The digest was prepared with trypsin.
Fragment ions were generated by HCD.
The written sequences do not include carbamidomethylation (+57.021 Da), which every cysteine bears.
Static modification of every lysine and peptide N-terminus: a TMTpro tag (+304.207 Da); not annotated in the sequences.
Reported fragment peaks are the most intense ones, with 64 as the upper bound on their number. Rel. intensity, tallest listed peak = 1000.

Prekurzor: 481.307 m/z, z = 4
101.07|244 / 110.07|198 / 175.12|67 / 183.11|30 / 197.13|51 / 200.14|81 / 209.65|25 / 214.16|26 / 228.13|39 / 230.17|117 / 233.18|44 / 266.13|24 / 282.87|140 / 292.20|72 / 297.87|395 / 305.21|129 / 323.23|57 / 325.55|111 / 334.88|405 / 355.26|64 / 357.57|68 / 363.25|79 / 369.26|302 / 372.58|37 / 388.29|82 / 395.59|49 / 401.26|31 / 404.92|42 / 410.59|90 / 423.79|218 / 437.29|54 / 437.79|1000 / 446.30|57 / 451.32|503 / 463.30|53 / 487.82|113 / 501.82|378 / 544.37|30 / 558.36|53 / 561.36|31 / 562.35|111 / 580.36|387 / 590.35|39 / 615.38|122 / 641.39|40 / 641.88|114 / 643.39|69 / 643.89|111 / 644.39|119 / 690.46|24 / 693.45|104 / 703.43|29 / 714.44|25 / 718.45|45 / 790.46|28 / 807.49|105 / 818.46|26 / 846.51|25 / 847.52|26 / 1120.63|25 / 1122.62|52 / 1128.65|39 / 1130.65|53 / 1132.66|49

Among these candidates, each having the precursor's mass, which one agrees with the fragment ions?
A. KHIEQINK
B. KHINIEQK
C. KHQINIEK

C - KHQINIEK. How many b and y ions does each candidate match? 4 for A, 4 for B and 13 for C.

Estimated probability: 0.99
Fragment ions: 101.07: imm(Q), 110.07: imm(H), 200.14: internal IN-CO, 228.13: internal IN, 266.13: internal HQ, 292.20: b2+++, 305.21: tag ion, 334.88: b3+++, 369.26: b1++, 372.58: b4+++, 410.59: b5+++, 437.79: b2++, 451.32: y1, 501.82: b3++, 558.36: b4++, 562.35: y2-H2O, 580.36: y2, 615.38: b5++, 693.45: y3, 790.46: y4-NH3, 807.49: y4